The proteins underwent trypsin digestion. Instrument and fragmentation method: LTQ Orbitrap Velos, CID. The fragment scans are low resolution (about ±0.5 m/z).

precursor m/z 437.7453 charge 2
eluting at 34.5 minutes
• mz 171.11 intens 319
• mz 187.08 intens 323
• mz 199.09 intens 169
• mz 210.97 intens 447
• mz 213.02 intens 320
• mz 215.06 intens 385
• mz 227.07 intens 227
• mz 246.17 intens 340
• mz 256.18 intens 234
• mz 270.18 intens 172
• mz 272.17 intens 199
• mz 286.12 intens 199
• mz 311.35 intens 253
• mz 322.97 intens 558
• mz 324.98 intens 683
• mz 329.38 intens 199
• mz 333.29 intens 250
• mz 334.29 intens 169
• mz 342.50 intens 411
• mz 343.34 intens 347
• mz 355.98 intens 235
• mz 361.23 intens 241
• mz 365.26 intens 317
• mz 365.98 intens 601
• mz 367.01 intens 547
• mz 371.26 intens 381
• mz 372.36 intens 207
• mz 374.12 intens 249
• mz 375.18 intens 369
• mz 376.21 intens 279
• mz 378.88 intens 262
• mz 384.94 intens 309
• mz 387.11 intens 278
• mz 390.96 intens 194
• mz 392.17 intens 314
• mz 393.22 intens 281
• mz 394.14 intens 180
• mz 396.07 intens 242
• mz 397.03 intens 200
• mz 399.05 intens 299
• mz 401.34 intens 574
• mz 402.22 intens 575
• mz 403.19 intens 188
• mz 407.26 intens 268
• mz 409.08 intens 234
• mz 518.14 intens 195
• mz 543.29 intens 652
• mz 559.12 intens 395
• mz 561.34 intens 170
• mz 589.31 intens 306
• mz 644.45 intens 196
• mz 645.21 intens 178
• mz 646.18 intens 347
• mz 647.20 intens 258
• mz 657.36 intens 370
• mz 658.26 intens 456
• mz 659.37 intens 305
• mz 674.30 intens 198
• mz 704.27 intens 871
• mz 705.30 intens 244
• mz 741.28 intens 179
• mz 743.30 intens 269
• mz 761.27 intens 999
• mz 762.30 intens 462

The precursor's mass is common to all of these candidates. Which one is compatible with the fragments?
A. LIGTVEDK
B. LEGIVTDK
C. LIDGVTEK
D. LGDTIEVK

D
Ion types: b and y; matched: 5 for A, 1 for B, 5 for C and 8 for D.

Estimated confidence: confident
Peak assignments: 761.27 is y7, 704.27 is y6, 762.30 is y7 13C, 375.18 is y3, 246.17 is y2, 171.11 is b2, 589.31 is y5, 387.11 is b4, 705.30 is y6 13C, 286.12 is b3